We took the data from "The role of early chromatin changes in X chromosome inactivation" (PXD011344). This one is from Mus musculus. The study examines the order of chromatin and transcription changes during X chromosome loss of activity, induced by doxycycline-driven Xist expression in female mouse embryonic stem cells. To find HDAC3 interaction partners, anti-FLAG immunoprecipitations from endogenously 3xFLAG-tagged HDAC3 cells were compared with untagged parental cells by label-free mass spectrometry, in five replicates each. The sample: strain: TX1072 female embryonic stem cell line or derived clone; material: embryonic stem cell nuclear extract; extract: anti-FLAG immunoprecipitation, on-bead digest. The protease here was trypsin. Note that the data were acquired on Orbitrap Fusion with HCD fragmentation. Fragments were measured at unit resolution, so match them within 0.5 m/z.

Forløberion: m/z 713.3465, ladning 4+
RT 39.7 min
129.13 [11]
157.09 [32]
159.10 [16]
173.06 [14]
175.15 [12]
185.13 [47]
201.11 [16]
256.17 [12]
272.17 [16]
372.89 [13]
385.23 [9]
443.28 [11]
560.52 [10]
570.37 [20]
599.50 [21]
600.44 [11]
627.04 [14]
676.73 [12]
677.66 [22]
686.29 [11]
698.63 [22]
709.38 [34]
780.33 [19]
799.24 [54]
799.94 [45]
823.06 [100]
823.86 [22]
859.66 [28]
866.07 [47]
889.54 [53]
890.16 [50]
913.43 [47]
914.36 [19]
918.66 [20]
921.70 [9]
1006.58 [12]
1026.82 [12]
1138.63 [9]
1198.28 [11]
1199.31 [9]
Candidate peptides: {"LAAEAGNMTRPPTDASFNFDANKQQR": "almost certain, 99%"}
Theoretical neutral mass: 2849.3515 Da
Precursor error: +1.9 ppm
Cleavages seen: 11 of 25
Order not shown by the fragments: N7-M8, T9-R10, P11-N18, F19-D20, A21-Q25
Annotation:
  175.15 y1
  372.89 y6++
  1006.58 y8
  918.66 y16++
  698.63 y18+++
  780.33 y20+++
  1198.28 y21++
  799.24 y21+++
  823.06 y22+++
  889.54 y24+++
  913.43 y25+++
  185.13 b2
  256.17 b3
  385.23 b4
  599.50 a7
  157.09 a2 or y1-H2O
  859.66 y7 or b9
  866.07 b17++ or y23+++